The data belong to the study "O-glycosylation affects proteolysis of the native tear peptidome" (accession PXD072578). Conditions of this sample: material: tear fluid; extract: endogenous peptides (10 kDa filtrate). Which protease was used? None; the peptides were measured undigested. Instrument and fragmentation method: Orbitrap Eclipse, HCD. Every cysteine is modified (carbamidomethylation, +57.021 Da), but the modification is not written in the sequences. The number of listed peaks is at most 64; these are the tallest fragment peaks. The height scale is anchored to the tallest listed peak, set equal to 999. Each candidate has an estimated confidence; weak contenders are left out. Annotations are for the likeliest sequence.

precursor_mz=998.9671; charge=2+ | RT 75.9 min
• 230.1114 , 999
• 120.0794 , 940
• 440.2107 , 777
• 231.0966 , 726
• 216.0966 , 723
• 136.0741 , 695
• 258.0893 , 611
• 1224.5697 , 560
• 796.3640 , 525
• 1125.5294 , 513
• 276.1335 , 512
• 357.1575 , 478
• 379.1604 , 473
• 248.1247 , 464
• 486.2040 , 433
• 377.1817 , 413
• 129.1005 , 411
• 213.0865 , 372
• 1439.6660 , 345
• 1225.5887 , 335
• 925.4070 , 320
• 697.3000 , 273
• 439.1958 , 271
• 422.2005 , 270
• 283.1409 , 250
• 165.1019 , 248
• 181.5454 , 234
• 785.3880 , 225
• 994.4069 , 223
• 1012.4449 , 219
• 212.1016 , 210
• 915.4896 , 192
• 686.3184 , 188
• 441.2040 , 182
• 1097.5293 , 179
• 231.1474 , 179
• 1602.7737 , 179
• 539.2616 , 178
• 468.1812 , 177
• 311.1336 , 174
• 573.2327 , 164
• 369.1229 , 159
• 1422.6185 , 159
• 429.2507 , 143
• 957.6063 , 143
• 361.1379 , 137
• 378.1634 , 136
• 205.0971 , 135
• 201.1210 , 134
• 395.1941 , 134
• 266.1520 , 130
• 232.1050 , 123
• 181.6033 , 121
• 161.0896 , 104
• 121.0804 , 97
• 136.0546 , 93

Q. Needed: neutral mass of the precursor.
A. Neutral mass = 2 × (m/z − 1.00728) = 1995.920 Da.

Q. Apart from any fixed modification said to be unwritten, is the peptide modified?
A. The answer is yes: cyclisation to pyroglutamate on the N-terminus.

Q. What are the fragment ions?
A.
120.0794 → imm(F)
136.0741 → imm(Y)
216.0966 → int. SQ
230.1114 → y2-H2O
231.0966 → y2-NH3
248.1247 → y2
258.0893 → int. PC
276.1335 → int. FQ
357.1575 → int. PCV
377.1817 → y3-H2O
378.1634 → y3-NH3
379.1604 → int. SQY
395.1941 → y3
422.2005 → b4-H2O
439.1958 → int. QYF
440.2107 → b4
486.2040 → int. EPCV
573.2327 → int. PCVES
686.3184 → y5
697.3000 → b6
796.3640 → b7
925.4070 → b8
1012.4449 → b9
1097.5293 → a10
1125.5294 → b10
1224.5697 → b11
1439.6660 → b13
1602.7737 → b14

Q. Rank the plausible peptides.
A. {"(pyro)-QAKEPCVESLVSQYFQT": "secure, 99%"}